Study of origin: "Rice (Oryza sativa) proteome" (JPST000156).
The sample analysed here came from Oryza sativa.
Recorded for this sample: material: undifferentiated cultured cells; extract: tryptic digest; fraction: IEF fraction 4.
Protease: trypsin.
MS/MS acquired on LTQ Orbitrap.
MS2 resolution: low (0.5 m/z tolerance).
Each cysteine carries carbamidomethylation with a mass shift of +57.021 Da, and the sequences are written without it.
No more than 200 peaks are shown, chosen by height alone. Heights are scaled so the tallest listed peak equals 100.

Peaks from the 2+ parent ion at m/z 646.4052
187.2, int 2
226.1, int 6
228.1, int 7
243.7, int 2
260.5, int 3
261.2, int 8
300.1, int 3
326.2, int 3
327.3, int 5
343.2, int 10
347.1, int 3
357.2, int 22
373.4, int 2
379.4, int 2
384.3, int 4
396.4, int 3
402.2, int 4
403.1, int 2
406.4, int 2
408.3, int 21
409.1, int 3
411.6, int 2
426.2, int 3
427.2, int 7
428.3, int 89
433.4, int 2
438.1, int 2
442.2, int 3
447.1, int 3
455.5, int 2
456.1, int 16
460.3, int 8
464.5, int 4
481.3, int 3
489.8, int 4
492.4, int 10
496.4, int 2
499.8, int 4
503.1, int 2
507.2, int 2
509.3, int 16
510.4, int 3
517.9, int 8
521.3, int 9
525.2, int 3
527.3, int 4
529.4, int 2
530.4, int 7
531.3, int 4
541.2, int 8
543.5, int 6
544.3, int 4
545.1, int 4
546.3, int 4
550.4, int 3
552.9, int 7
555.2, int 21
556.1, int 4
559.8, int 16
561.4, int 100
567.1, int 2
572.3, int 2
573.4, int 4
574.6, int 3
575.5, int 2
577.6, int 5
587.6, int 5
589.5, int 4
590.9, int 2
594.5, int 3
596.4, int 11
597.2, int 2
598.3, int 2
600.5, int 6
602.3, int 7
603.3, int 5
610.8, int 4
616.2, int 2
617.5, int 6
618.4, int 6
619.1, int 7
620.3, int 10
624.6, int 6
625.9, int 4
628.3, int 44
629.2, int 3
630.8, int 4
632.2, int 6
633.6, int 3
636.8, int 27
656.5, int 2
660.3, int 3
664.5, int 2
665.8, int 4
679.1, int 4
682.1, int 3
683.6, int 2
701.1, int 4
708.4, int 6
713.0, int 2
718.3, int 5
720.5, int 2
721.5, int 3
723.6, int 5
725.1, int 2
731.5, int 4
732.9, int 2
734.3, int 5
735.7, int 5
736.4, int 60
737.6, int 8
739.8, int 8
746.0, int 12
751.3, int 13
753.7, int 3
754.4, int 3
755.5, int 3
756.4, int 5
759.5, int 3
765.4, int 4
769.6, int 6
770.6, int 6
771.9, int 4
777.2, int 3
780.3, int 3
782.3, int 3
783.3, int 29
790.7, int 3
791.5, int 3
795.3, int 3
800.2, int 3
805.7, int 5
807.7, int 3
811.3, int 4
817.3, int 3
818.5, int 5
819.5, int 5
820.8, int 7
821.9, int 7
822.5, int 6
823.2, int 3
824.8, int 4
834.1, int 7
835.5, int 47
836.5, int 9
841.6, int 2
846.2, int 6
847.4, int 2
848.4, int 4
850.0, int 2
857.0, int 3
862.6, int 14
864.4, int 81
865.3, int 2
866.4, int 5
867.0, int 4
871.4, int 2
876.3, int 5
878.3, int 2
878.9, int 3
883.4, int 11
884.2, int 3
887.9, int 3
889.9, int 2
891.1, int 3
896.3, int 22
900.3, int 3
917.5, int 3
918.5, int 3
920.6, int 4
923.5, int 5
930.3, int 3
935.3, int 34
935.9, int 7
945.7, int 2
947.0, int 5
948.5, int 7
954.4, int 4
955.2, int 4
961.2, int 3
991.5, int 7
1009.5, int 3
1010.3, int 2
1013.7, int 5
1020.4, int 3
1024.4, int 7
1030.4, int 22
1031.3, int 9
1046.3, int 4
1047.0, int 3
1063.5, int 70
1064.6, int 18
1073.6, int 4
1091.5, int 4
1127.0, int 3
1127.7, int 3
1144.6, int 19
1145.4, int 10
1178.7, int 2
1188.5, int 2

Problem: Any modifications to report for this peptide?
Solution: The answer is no.

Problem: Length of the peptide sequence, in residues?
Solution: Residue count: 12.

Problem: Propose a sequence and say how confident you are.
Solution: LGPQLEILAPIK, probability 99%

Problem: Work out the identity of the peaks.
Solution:
  357.2 y3
  428.3 y4
  541.2 y5
  783.3 y7
  896.3 y8
  561.4 y10++
  509.3 b5
  751.3 b7
  864.4 b8
  935.3 b9
  620.3 b6-H2O
  510.4 b5 M+1
  865.3 b8 M+1

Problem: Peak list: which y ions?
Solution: y3, y4, y5, y7, y8 and y10.